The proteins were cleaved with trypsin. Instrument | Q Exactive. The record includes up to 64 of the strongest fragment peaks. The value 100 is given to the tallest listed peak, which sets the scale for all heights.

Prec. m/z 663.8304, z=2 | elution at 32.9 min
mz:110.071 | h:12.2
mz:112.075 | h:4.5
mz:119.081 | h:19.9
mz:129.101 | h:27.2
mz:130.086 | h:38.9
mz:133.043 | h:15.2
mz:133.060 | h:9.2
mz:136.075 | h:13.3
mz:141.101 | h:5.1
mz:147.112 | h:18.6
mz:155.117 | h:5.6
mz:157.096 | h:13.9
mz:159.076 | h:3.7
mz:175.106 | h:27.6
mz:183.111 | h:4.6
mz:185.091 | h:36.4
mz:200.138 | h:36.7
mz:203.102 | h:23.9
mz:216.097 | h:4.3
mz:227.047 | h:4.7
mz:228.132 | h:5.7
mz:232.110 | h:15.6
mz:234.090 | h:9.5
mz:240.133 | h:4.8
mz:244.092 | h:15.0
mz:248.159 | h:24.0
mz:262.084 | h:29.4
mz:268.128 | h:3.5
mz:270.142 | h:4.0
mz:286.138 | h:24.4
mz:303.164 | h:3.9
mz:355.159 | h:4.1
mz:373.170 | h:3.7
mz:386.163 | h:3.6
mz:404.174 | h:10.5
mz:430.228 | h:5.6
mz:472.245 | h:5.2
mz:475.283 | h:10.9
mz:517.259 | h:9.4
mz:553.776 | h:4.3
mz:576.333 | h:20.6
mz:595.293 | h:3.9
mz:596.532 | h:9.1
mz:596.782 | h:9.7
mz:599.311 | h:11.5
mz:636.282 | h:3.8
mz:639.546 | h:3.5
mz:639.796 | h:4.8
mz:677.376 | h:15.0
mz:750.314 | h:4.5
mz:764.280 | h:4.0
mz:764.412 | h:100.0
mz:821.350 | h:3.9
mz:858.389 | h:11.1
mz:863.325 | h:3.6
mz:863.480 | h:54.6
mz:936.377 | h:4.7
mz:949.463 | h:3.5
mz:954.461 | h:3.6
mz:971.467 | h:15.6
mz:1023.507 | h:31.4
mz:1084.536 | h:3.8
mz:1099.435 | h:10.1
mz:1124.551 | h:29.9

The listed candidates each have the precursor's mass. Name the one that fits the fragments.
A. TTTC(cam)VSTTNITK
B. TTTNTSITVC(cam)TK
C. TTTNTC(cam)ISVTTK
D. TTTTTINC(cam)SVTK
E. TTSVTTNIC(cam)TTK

(A)
Matched ions (b and y): 10 for A, 5 for B, 5 for C, 5 for D and 4 for E.

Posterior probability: 0.99
Explained peaks: 764.412 y7, 863.480 y8, 130.086 y1-NH3, 200.138 internal NI-CO, 185.091 b2-H2O, 1023.507 y9, 1124.551 y10, 262.084 internal TC(cam), 175.106 a2, 129.101 y1-H2O, 286.138 b3-H2O, 248.159 y2, 203.102 b2, 576.333 y5, 147.112 y1, 133.043 imm. C(cam), 677.376 y6, 475.283 y4, 404.174 internal STTN, 234.090 internal TC(cam)-CO, 228.132 internal NI, 430.228 internal TTNI, 553.776 y10-H2O^2, 216.097 internal TN